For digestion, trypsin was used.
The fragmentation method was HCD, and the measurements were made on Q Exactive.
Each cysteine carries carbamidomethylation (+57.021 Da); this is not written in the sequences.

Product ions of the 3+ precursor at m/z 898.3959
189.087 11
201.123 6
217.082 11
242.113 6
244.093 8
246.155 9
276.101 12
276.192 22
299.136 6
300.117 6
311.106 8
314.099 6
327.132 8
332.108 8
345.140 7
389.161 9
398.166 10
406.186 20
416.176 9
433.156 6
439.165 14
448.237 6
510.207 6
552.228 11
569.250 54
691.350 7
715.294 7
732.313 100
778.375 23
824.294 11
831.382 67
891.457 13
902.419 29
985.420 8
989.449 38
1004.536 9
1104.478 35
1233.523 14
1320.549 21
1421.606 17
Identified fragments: 246.155 is y2 +AR | 406.186 is y3 +C | 569.250 is y4 +Y | 732.313 is y5 +Y | 831.382 is y6 +V | 902.419 is y7 +A | 989.449 is y8 +S | 1104.478 is y9 +D | 1233.523 is y10 +E | 1320.549 is y11 +S | 1421.606 is y12 +T | 985.420 is b9 | 389.161 is y3-NH3 | 552.228 is y4-NH3 | 715.294 is y5-NH3 | 244.093 is b3-H2O | 345.140 is b4-H2O | 416.176 is b5-H2O | 189.087 is internal ST | 201.123 is internal LS | 217.082 is internal SE | 276.101 is internal M(ox)Q | 311.106 is internal YM(ox) | 314.099 is internal SED-H2O | 327.132 is internal YY | 332.108 is internal SED | 433.156 is internal TSED | 439.165 is internal YM(ox)Q
First choice: SSSTAYM(ox)QLSSLTSEDSAVYYCAR
Match confidence: 99%
Modified residues: oxidation on M7; Chemical formula: C112H173N29O44S2; Explained intensity: 82%; Bond coverage: 12 of 23; Neutral mass: 2692.166 Da; Order taken from the database: S1-L9, S10-L12, A23-R24